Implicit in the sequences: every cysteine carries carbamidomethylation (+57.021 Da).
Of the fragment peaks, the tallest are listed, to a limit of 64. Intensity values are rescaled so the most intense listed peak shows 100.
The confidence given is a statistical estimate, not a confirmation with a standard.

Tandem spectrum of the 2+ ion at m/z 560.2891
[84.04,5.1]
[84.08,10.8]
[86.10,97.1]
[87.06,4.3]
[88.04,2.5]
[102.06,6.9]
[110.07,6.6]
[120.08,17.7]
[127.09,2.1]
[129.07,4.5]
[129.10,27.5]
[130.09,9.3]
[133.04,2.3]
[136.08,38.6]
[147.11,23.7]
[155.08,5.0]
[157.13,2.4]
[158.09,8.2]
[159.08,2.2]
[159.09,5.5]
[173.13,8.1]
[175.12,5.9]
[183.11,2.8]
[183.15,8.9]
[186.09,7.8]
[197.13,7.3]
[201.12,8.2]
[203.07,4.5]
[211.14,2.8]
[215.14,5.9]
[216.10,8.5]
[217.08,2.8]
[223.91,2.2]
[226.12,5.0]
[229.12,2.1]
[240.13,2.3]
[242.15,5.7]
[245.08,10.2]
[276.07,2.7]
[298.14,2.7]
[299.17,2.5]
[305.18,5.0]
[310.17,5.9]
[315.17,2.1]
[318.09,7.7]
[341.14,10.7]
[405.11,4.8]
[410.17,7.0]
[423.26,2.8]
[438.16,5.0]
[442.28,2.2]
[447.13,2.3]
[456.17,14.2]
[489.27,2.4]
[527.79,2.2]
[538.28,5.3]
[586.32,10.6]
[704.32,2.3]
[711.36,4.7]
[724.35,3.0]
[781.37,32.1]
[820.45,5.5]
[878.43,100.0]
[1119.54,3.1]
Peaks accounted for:
| m/z | ion |
|---|---|
| 147.11 | y1 +K |
| 310.17 | y2 +Y |
| 423.26 | y3 +L |
| 538.28 | y4 +D |
| 724.35 | y6 +AD |
| 781.37 | y7 +G |
| 878.43 | y8 +P |
| 129.07 | b2 +AG |
| 242.15 | b3 +L |
| 129.10 | y1-H2O |
| 130.09 | y1-NH3 |
| 127.09 | internal PG-CO |
| 155.08 | internal PG |
| 183.15 | internal LP-CO |
| 201.12 | internal DL-CO |
| 211.14 | internal LP |
| 226.12 | internal PGA |
| 229.12 | internal DL |
| 341.14 | internal PGAD |
| 456.17 | internal PGADD |
| 84.08 | K-NH3 immonium |
| 86.10 | L/I immonium |
| 88.04 | D immonium |
| 136.08 | Y immonium |
Sequence: AGLPGADDLYK
Probability: 99%
Other candidates: n/a
Backbone bonds with an ion: 8 of 10
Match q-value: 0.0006
Protein match: Clathrin heavy chain (BJF96_g10103, A0A2J8E1J3)
Residues: 357-367
Observed mass: 1118.564 Da

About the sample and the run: Source organism: Verticillium dahliae JR2. Conditions of this sample: strain: JR2; material: mycelium; medium: simulated xylem medium; time: 2 days; extract: GFP pull-down eluate. Digestion was done with trypsin. The measurements were made on Q Exactive HF. Fragment m/z values are singly charged equivalents where a charge could be assigned, and as recorded otherwise.